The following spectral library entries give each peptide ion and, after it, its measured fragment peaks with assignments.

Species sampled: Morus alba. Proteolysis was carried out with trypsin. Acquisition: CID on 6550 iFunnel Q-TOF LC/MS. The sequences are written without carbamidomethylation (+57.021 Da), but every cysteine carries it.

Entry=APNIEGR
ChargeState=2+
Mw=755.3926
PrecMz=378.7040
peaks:
[70.064, 159] immonium P
[71.072, 168]
[71.084, 125]
[72.082, 57]
[73.064, 140]
[86.094, 85] immonium L/I
[120.079, 119]
[132.075, 74]
[140.068, 106]
[141.103, 207] a2+
[159.115, 96]
[166.085, 127]
[173.127, 136]
[215.111, 142] y2-NH3+
[233.105, 64]
[262.559, 58]
[275.905, 95]
[283.149, 93]
[284.123, 127]
[323.072, 74]
[324.156, 161]
[332.397, 172]
[335.170, 192]
[338.394, 157]
[343.185, 999] y6++
[343.696, 69]
[344.194, 163]
[346.506, 163]
[346.647, 151]
[348.664, 62]
[361.182, 288] y3+
[370.188, 118] p-NH3++
[396.225, 53] b4+
[411.218, 79]
[476.223, 60]
[482.252, 68]
[526.263, 59]
[554.294, 84]
[588.306, 379] y5+
[625.225, 72]
P(correct): 0.85